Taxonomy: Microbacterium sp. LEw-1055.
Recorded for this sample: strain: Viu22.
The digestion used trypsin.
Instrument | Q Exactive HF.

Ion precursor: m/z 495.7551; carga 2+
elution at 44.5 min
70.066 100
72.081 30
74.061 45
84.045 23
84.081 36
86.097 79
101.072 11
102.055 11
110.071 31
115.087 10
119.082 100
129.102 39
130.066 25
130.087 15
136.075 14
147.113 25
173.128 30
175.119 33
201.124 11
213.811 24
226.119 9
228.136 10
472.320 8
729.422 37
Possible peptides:
#1 TC(cam)GAEALLR	highly likely, 90%
Modifications: carbamidomethylation on C2; Mass error: -0.8 ppm; Cleavages seen: 3 of 8; Order not fixed by the main ion series: T1-C2, G3-E5, A6-L8
Peak identities:
ion	m/z
a1	74.061
immonium E-H2O	84.045
immonium L/I	86.097
immonium E	102.055
y1	175.119
y4	472.320
y7	729.422